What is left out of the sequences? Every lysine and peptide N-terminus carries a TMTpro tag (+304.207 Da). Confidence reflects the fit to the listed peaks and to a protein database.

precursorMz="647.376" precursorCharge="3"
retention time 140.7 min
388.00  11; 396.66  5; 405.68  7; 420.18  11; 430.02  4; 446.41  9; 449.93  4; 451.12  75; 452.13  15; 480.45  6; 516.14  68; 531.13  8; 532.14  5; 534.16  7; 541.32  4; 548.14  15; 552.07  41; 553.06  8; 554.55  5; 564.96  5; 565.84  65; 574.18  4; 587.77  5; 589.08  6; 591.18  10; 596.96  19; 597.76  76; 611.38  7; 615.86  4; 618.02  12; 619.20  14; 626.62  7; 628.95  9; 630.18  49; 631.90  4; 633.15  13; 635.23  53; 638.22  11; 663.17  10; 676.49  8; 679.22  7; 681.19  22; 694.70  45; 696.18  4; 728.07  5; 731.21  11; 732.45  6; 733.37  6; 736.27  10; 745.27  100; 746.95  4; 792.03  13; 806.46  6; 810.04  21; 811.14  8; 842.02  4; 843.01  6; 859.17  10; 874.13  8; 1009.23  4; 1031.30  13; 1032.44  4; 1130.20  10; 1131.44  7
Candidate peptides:
#1 LLSIQGDVEETK - 99%
Modifications: only the fixed ones
Elemental formula: C73[13C]14H148N16[15N]4O28
Calculated mass: 1939.1123 Da
Share of listed intensity explained: 58%
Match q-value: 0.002
Annotated peaks:
| m/z | ion |
|---|---|
| 745.27 | b11^2+ |
| 451.12 | y1 |
| 516.14 | b7^2+ |
| 565.84 | b8^2+ |
| 630.18 | b9^2+ |
| 694.70 | b10^2+ |
| 552.07 | y2 |
| 681.19 | y3 |
| 810.04 | y4 |
| 452.13 | y1 M+1 |
| 1031.30 | b7 |
| 618.02 | b3 |
| 731.21 | b4 |
| 663.17 | y3-H2O |
| 736.27 | b11-H2O^2+ |
| 859.17 | b5 |
| 811.14 | y4 M+1 |
| 553.06 | y2 M+1 |
| 531.13 | b2 |
| 534.16 | y2-H2O |
| 1032.44 | b7 M+1 |

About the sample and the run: Species: Bacillus phage SPO1. Digested with trypsin. The fragmentation method was CID, and the measurements were made on Orbitrap Eclipse. Fragments were measured at unit resolution, so match them within 0.5 m/z.